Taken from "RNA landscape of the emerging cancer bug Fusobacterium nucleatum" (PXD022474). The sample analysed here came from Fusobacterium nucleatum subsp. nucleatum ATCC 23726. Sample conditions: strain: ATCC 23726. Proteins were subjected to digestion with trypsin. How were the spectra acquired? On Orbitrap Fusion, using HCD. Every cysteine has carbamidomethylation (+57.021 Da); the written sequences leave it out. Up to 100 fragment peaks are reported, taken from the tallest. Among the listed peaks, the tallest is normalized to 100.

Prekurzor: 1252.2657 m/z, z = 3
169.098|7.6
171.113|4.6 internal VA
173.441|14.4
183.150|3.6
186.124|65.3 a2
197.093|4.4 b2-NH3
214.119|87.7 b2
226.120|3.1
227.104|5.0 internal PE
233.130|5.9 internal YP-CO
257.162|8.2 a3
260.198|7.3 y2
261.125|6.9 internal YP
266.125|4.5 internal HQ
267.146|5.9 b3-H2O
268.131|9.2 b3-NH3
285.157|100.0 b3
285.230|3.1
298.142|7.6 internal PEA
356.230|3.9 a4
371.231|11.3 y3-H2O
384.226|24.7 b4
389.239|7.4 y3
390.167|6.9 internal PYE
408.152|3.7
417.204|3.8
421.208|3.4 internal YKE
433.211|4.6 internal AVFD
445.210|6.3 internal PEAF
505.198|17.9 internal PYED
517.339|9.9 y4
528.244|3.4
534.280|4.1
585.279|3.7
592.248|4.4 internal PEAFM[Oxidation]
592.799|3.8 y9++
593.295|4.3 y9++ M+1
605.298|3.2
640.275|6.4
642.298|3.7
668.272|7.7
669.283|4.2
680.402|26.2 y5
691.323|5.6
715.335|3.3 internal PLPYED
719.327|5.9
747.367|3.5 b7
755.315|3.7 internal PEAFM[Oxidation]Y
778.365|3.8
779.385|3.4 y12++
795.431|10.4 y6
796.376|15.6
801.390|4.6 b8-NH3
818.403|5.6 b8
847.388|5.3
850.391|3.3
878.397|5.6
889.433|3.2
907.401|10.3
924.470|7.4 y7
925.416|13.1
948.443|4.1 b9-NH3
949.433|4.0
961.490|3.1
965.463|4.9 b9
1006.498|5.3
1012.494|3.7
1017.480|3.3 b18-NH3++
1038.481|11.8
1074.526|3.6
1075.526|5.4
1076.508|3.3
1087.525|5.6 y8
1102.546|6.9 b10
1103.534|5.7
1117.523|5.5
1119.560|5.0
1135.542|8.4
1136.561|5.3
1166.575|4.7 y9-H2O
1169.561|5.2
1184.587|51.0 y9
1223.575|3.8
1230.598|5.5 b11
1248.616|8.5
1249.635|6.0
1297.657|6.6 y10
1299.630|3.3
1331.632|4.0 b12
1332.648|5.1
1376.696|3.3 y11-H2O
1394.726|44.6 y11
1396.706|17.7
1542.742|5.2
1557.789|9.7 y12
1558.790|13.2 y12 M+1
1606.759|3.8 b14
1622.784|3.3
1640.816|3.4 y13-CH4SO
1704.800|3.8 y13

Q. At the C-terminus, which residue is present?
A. K, that is, lysine.

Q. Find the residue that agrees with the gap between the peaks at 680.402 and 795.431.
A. They sit 115.029 apart, and that matches aspartate (D) (residue mass 115.027).

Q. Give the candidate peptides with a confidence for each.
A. NVAVFDTAFHQTM[Oxidation]KPEAFM[Oxidation]YPLPYEDYKELK (high)

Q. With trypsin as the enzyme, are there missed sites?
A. 1, namely after K28.

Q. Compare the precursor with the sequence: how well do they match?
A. Compared with the calculated m/z (1252.2651), the error amounts to +0.5 ppm.